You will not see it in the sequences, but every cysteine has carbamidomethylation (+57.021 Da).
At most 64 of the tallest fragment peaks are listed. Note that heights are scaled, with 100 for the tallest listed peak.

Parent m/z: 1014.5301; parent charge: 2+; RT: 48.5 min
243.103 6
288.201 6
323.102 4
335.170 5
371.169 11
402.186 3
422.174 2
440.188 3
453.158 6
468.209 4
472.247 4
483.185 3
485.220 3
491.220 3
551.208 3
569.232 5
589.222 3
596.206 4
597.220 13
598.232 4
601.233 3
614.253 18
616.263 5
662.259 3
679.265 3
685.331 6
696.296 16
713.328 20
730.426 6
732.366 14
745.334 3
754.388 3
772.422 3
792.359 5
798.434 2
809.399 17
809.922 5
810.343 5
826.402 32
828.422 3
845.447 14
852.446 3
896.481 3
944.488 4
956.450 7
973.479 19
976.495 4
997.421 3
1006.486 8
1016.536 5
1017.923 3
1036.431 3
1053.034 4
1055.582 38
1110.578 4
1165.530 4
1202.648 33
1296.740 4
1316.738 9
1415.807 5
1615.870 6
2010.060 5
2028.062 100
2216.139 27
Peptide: NGAQNEVIFPIISDGNAIR
Posterior probability: 0.99
Mods: none | Theoretical neutral mass: 2027.0436 Da | Error: +1.0 ppm | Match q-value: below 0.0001 | From protein: RagB/SusD domain protein (Fjoh_1406, A5FK32) | Residues: 294-312 | Taxon: Flavobacterium johnsoniae | Observed mass: 2027.046 Da | Stretches of unproven order: N1-Q4, P10-I11, S13-A17, I18-R19
Interpreted peaks: 288.201 y_2, 371.169 b_4, 597.220 b_6-NH3, 614.253 b_6, 685.331 a_7, 696.296 b_7-NH3, 713.328 b_7, 732.366 y_7, 772.422 y_14++, 826.402 b_8, 828.422 y_8-NH3, 845.447 y_8, 956.450 b_9-NH3, 973.479 b_9, 1055.582 y_10, 1202.648 y_11, 2028.062 p

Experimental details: Sampled organism(s): Flavobacterium johnsoniae. The enzyme used for digestion was trypsin. The mass spectrometer used for acquisition was timsTOF Pro.